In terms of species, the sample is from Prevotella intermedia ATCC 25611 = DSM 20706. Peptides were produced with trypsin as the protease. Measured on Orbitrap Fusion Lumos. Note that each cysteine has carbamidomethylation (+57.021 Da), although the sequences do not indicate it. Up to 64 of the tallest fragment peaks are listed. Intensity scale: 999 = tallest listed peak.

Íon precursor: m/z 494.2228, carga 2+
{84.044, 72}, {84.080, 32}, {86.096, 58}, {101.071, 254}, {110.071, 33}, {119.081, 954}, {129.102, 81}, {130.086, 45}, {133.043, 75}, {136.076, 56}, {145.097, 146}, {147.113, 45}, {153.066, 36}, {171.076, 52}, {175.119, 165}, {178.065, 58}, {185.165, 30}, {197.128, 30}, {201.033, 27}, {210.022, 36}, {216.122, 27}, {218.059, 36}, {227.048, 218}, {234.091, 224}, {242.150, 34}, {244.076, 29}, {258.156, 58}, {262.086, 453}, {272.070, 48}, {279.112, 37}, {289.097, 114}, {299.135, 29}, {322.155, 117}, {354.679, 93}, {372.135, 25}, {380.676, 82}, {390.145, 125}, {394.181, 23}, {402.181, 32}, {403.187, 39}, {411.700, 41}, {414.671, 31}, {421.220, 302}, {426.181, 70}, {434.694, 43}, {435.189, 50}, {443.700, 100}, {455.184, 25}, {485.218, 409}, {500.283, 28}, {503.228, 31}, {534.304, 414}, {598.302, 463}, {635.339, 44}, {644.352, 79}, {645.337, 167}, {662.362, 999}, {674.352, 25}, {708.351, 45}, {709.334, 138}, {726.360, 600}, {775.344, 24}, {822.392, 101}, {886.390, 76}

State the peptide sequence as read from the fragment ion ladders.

The precursor ion at m/z 494.2228 carries charge 2+, so its neutral mass is 986.431 Da.

Reading the y ions from the C-terminus, with water plus a proton (19.018) as the start:
y1 175.119: +156.101 = R
y2 322.155: +147.036 = M(+15.99)
y3 485.218: +163.063 = Y
y4 598.302: +113.084 = L/I
y5 726.360: +128.058 = Q
y6 886.390: +160.030 = C(+57.02)
Remainder from the last y ion to MH+: 101.05 = T

The b ions, taken from the N-terminus, build up from a proton (1.007):
b2 262.086: +261.079 = a gap, perhaps C(+57.02) + T, or M(+15.99) + N
b3 390.145: +128.059 = Q
b4 503.228: +113.083 = L/I
Remainder from the last b ion to MH+ minus water: 466.20 = a gap (residues unknown)

The sequence assigned to this spectrum is TCQLYM[Oxidation]R, and its computed mass is 986.431 Da. Caveat: nothing in these steps tells L from I.

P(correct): 99%
Matched peaks: {"y1": 175.119, "y2": 322.155, "y3": 485.218, "y4": 598.302, "y5": 726.360, "y6": 886.390, "y6^2": 443.700, "b2": 262.086, "b3": 390.145, "b4": 503.228, "y2-CH4SO": 258.156, "y3-CH4SO": 421.220, "y4-CH4SO": 534.304, "y5-CH4SO": 662.362, "y5-NH3": 709.334, "y6-CH4SO": 822.392, "y6-CH4SO^2": 411.700, "y6-NH3^2": 435.189, "b2-H2O": 244.076, "b3-H2O": 372.135, "a2": 234.091, "int CQL": 402.181, "immonium Q-NH3": 84.044, "immonium L/I": 86.096, "immonium Q": 101.071, "immonium C(cam)": 133.043, "immonium Y": 136.076}